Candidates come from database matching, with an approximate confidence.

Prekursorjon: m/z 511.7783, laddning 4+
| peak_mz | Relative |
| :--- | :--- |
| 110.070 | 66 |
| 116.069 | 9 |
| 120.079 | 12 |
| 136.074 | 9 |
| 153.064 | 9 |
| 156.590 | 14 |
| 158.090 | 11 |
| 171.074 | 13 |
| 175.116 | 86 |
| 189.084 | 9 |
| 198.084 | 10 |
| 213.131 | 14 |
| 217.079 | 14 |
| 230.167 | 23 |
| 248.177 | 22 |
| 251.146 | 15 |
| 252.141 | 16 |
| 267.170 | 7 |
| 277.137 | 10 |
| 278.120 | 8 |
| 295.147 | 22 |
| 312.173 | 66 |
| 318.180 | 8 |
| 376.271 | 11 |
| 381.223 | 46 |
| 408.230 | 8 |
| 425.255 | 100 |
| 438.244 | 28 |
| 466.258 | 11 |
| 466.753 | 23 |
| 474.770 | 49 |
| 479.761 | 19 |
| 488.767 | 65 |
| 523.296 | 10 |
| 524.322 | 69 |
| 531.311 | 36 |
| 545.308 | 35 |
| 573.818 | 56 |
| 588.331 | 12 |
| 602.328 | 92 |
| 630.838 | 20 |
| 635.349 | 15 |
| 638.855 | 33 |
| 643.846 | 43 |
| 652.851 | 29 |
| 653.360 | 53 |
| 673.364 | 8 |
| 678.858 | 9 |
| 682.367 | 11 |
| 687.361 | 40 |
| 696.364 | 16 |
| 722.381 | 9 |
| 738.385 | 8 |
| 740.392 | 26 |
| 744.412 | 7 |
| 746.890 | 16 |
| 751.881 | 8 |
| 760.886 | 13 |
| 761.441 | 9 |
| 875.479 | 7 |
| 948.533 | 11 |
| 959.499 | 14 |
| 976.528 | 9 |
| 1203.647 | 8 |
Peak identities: 175.116 y1 +R | 312.173 y2 +H | 156.590 y2++ | 425.255 y3 +I | 213.131 y3++ | 524.322 y4 +V | 653.360 y5 +E | 740.392 y6 +S | 267.170 b2++ +(tmt)-FR | 761.441 b4 +LD | 381.223 b4++ | 875.479 b5 +N | 438.244 b5++ | 976.528 b6 +T | 488.767 b6++ | 545.308 b7++ +L | 573.818 b8++ +G | 1203.647 b9 +G | 602.328 b9++ | 652.851 b10++ +T | 696.364 b11++ +S | 760.886 b12++ +E | 158.090 y1-NH3 | 295.147 y2-NH3 | 408.230 y3-NH3 | 635.349 y5-H2O | 318.180 y5-H2O++ | 722.381 y6-H2O | 744.412 b4-NH3 | 959.499 b6-NH3 | 479.761 b6-H2O++ | 643.846 b10-H2O++ | 687.361 b11-H2O++ | 751.881 b12-H2O++ | 948.533 a6 | 171.074 internal TS-H2O | 189.084 internal TS | 217.079 internal SE | 251.146 internal IH | 110.070 immonium H | 120.079 immonium F | 230.167 whole tag
Ranked matches:
  (tmt)-FRLDNTLGGTSEVIHR - 0.99
Formula: C86[13C]4H147N26[15N]O27
Calculated monoisotopic mass: 2043.1064 Da
Share of listed intensity explained: 78%
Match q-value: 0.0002
From protein: Paired amphipathic helix protein Sin3a (Sin3a, Q60520)

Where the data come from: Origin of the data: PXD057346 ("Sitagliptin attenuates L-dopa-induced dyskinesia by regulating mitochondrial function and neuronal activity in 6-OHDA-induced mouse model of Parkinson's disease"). The specimen is from Mus musculus. Sample details: run type: fraction series; material: striatum; mixed conditions: vehicle + L-dopa and sitagliptin + L-dopa; fraction: fraction 09. The proteins were cleaved with trypsin. Precursors were fragmented using HCD; instrument: Orbitrap Exploris 240.